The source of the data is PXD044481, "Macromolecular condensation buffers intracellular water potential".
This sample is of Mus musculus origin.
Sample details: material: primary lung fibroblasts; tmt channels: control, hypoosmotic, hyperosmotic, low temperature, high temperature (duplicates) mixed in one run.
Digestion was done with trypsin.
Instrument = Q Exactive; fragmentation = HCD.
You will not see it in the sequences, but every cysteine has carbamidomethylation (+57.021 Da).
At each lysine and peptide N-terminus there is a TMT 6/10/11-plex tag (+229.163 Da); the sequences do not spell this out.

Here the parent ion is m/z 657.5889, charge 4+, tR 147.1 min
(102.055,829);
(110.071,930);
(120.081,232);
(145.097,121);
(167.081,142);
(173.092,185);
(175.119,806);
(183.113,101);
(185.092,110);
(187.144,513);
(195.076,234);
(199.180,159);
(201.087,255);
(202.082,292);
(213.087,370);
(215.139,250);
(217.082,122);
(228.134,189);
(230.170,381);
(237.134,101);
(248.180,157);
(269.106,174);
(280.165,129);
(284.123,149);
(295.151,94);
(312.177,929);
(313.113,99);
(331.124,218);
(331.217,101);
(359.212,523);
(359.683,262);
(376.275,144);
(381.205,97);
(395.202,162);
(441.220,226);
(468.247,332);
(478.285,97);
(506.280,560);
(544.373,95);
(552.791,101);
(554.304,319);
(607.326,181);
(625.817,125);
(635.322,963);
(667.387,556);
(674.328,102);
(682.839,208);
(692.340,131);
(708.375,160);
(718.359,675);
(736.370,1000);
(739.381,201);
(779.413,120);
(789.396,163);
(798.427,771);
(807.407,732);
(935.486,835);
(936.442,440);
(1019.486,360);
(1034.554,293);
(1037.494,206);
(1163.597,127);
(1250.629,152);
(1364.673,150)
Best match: EFETAETLLNSEVHMLLEHR (near certain, 99%)
Mods: only the fixed ones
Elemental formula: C112[13C]4H184N29[15N]O37S
Calculated monoisotopic mass: 2626.3264 Da
Matched intensity: 87%
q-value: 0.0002
Protein: DNA-directed RNA polymerase II subunit RPB4 (Polr2d, Q9D7M8)
Observed mass: 2626.326 Da
Stretches of unproven order: none
Matched peaks: imm E (102.06), imm H (110.07), imm F (120.08), internal-TA-CO (145.10), internal-TA (173.09), y1 (175.12), internal-TL-CO (187.14), internal-AE (201.09), internal-NS (202.08), internal-TL (215.14), internal-SE (217.08), internal-LN (228.13), whole tag (230.17), internal-VH (237.13), internal-HM (269.11), y2-NH3 (295.15), y2 (312.18), internal-NSE-H2O (313.11), internal-NSE (331.12), a1 (331.22), b1 (359.21), y3 (441.22), y7^2 (468.25), a2 (478.29), b2 (506.28), y4 (554.30), a3 (607.33), y10^2 (625.82), b3 (635.32), y5 (667.39), y11-NH3^2 (674.33), y11^2 (682.84), a4 (708.38), b4-H2O (718.36), b4 (736.37), y12^2 (739.38), a5 (779.41), b5-H2O (789.40), y6 (798.43), b5 (807.41), y7 (935.49), b6 (936.44), b7-H2O (1019.49), y8 (1034.55), b7 (1037.49), y9 (1163.60), y10 (1250.63), y11 (1364.67)